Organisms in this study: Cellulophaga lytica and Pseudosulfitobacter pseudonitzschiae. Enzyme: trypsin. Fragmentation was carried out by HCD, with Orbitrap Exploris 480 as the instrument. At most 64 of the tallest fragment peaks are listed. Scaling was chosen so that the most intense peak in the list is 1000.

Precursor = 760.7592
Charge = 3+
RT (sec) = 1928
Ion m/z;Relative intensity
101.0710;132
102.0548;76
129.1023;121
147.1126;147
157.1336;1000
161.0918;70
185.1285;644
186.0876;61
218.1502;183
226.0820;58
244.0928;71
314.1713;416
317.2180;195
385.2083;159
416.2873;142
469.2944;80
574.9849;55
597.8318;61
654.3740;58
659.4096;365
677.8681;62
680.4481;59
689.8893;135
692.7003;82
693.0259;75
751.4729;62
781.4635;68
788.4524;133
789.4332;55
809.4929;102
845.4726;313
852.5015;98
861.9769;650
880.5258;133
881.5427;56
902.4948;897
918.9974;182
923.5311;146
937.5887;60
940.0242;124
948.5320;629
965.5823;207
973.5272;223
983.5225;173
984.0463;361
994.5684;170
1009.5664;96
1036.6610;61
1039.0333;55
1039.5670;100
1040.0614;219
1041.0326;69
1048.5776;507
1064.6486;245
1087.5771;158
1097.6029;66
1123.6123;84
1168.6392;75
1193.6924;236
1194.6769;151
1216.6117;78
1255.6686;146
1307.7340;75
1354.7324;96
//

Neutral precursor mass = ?
(m/z − 1.00728) × 3 = 2279.256 Da.

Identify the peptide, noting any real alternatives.
AIEAPLRTIVENAGGEGSVVVAK
P(correct): 0.99
Alternative assignments: none

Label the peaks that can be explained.
Imm-E = 102.0548, y1-H2O = 129.1023, y1 = 147.1126, a2 = 157.1336, b2 = 185.1285, internal NA = 186.0876, y2 = 218.1502, internal EN-H2O = 226.0820, internal EN = 244.0928, b3 = 314.1713, y3 = 317.2180, b4 = 385.2083, y4 = 416.2873, b12++ = 654.3740, y7 = 659.4096, internal PLRTIV = 680.4481, b13++ = 689.8893, y8 = 788.4524, y9 = 845.4726, b8 = 852.5015, y10 = 902.4948, a9 = 937.5887, y19-NH3++ = 940.0242, y19++ = 948.5320, b9 = 965.5823, y11 = 973.5272, y20++ = 984.0463, y21-H2O++ = 1039.5670, y21-NH3++ = 1040.0614, y21++ = 1048.5776, b10 = 1064.6486, y12 = 1087.5771, b11 = 1193.6924, y13 = 1216.6117, b12 = 1307.7340
Likely also present: TSQENPGTIVSAYKDNVAFIK (3+), giving y9 = 1097.6029, y10 = 1168.6392, y11 = 1255.6686, y12 = 1354.7324